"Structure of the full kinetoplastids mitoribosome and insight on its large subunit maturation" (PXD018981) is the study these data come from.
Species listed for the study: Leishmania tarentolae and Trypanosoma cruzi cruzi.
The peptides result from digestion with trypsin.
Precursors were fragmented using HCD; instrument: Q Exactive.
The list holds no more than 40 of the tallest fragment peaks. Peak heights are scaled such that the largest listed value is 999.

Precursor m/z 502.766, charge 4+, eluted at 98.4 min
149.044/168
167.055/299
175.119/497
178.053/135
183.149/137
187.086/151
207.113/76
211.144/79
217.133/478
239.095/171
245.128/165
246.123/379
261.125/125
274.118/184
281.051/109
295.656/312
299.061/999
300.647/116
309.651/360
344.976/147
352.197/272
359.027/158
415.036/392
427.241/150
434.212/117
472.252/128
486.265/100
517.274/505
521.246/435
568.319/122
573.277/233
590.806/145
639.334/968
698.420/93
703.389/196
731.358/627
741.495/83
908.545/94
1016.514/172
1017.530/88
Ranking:
#1 YNRSPLPFPAREIYER - highly likely, 90%
Elemental formula: C92H138N26O25
Theoretical neutral mass: 2007.0326 Da
Bond coverage: 7 of 15
Source protein: Uncharacterized protein (LtaPh_2211700, A0A640KGL0)
Protein positions: 146-161
Stretches of unproven order: Y1-R3, P9-E15
Ions assigned:
- y(1), 175.119
- b(4) 2+, 261.125
- b(5)-H2O 2+, 300.647
- b(5) 2+, 309.651
- b(3), 434.212
- y(8) 2+, 517.274
- b(4), 521.246
- y(9) 2+, 590.806
- y(10) 2+, 639.334
- y(8)-NH3, 1016.514